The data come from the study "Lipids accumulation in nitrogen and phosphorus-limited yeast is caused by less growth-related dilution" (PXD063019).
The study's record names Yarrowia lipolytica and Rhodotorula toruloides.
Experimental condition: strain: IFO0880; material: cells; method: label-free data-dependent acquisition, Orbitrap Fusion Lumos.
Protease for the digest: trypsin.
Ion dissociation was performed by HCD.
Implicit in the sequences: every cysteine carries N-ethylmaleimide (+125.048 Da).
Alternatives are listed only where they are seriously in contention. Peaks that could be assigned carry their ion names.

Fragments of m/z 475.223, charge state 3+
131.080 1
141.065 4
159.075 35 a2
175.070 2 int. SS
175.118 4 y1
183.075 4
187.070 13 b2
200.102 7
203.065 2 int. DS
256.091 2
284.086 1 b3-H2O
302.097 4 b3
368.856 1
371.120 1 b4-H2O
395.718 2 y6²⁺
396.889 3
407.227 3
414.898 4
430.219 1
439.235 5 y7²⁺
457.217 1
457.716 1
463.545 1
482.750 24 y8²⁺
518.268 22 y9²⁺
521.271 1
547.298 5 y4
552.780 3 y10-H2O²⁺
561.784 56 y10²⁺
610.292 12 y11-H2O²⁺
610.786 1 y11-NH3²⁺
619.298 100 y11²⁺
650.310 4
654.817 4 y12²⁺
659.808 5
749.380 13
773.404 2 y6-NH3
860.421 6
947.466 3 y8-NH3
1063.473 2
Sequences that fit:
1. DADSASSSRPFQR, 99%
Mods: none
Formula: C57H90N20O23
Calculated monoisotopic mass: 1422.6488 Da
Share of listed intensity explained: 82%
Bond coverage: 9 of 12
From protein: Proteophosphoglycan ppg4 (FGENESH: predicted gene_2.508, A0A0K3C9B8)
Location: 587-599
Protein's organism: Rhodotorula toruloides
Precursor neutral mass: 1422.647 Da
Order not shown by the fragments: S8-R9, P10-Q12